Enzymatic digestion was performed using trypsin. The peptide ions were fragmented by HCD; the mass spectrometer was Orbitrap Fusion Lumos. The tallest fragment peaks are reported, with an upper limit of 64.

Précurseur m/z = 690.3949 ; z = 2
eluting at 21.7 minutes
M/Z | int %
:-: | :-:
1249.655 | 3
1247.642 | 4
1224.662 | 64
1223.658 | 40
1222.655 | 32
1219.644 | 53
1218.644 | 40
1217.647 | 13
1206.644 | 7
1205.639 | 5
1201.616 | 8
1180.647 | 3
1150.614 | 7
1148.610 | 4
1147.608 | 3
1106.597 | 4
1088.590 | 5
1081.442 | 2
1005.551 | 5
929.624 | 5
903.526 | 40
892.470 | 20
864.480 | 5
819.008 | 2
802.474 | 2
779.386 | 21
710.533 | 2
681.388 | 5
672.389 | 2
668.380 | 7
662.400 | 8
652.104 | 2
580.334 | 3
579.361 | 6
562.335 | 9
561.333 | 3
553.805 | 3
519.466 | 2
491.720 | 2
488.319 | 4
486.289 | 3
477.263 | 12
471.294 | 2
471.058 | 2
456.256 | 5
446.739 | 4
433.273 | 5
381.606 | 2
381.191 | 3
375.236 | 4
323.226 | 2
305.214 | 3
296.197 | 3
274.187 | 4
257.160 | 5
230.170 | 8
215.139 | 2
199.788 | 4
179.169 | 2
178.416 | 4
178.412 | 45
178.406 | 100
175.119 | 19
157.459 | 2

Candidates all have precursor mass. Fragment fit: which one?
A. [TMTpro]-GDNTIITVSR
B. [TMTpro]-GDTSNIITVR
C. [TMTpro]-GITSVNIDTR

Best fit: B

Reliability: 99%
Peak assignments: 175.12 = y1+ | 257.16 = y2-NH3+ | 274.19 = y2+ | 305.21 = tag ion | 375.24 = y3+ | 471.29 = y4-NH3+ | 477.26 = b2+ | 488.32 = y4+ | 681.39 = parent-H2O++ | 779.39 = b5+ | 802.47 = y7+ | 864.48 = a6+ | 892.47 = b6+ | 903.53 = y8+ | 1005.55 = b7+ | 1088.59 = b8-H2O+ | 1106.60 = b8+